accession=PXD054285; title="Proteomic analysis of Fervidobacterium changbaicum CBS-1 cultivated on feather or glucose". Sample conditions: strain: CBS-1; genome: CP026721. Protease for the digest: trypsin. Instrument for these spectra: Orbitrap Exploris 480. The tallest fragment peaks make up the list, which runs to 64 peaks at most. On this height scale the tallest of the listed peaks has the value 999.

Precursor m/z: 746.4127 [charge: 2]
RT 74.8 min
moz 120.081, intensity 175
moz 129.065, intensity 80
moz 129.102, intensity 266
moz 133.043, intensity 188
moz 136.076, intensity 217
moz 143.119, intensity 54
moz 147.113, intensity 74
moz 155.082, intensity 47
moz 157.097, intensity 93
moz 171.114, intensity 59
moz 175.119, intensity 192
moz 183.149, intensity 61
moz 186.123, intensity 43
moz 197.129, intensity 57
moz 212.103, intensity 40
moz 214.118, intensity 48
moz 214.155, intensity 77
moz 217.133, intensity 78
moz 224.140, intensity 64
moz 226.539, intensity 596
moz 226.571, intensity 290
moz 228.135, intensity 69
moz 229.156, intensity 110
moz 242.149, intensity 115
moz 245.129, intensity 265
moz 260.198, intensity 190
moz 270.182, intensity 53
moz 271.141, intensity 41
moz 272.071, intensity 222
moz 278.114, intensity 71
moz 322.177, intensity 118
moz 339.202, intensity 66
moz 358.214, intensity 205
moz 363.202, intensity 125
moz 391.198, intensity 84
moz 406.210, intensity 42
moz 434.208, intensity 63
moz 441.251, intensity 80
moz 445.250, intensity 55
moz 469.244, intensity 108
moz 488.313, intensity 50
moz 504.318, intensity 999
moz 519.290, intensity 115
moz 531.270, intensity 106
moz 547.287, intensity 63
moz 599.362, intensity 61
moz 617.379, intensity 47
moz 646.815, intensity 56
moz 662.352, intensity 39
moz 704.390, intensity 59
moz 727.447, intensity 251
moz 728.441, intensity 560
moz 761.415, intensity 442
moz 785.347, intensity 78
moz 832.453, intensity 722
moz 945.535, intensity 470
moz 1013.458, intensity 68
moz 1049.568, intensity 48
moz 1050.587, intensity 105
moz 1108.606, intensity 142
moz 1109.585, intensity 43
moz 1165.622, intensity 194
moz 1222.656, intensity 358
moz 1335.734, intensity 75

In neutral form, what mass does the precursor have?
1490.811 Da, where the mass equals 2 times (m/z − 1.00728).

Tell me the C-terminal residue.
Arginine, i.e. R.

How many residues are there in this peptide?
Residues: 15.

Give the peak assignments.
y1 +R 175.12, y6 704.39, y7 +G 761.42, y8 +A 832.45, y9 +I 945.54, y10 +Y 1108.61, y11 +G 1165.62, y13 +LG 1335.73, b2 +GV 157.10, b3 +L 270.18, b6 +GGY 547.29, a2 129.10, a6 519.29, int LGG 228.14, int IAG 242.15, int GGY 278.11, int LGGY 391.20, imm Y 136.08

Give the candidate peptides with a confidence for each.
GVLGGYIAGSETLVR
Reliability: very high, 99%
Other candidates: n/a

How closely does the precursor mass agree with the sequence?
The error is +1.0 ppm relative to the theoretical m/z of 746.4119.

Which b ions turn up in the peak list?
b2, b3 and b6.